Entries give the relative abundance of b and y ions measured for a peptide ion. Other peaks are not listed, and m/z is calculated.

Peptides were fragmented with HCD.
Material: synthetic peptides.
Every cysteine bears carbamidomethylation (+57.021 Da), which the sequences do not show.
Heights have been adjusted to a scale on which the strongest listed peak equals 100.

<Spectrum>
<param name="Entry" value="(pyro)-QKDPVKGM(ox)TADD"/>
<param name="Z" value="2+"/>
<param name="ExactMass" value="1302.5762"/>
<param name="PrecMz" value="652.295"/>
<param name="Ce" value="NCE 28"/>
<masses>134.045 240.134 249.072 320.109 355.161 421.157 442.221 452.214 475.218 492.745 528.263 532.732 551.282 568.192 585.777 625.213 679.377 736.399 753.308 852.377 883.434 949.430 984.482 1055.519 1064.456 1170.546</masses>
<heights>7.0 34.0 45.0 8.0 100.0 9.0 2.0 5.0 8.0 7.0 23.0 3.0 48.0 1.0 96.0 13.0 20.0 3.0 25.0 4.0 12.0 55.0 9.0 21.0 12.0 2.0</heights>
<annotation>"y1" "b2" "y2" "y3" "b3" "y4" "b8²⁺" "b4" "y9²⁺" "b9²⁺" "b10²⁺" "y10²⁺" "b5" "y5" "b11²⁺" "y6" "b6" "b7" "y7" "y8" "b8" "y9" "b9" "b10" "y10" "b11"</annotation>
</Spectrum>

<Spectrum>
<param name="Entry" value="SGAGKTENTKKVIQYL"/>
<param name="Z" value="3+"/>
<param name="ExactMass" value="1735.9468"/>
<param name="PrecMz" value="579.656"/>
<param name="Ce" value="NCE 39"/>
<masses>132.102 145.061 216.098 273.119 295.165 401.214 423.224 502.262 551.796 601.330 618.353 631.305 657.872 668.877 721.902 745.348 846.395 974.490 1102.585 1201.654</masses>
<heights>63.0 100.0 25.0 11.0 58.0 16.0 3.0 15.0 15.0 22.0 1.0 14.0 9.0 2.0 4.0 9.0 8.0 10.0 3.0 2.0</heights>
<annotation>"y1" "b2" "b3" "b4" "y2" "b5" "y3" "b6" "b11²⁺" "b12²⁺" "y10²⁺" "b7" "b13²⁺" "y11²⁺" "b14²⁺" "b8" "b9" "b10" "b11" "b12"</annotation>
</Spectrum>

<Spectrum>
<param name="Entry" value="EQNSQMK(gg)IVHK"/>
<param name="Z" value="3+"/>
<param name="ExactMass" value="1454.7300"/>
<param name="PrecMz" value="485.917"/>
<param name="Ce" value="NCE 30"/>
<masses>147.113 258.108 284.172 369.735 383.240 435.255 496.324 499.284 542.800 599.822 738.462 869.503 997.561</masses>
<heights>48.0 8.0 75.0 33.0 54.0 30.0 78.0 15.0 93.0 100.0 38.0 41.0 11.0</heights>
<annotation>"y1" "b2" "y2" "y5²⁺" "y3" "y6²⁺" "y4" "y7²⁺" "y8²⁺" "y9²⁺" "y5" "y6" "y7"</annotation>
</Spectrum>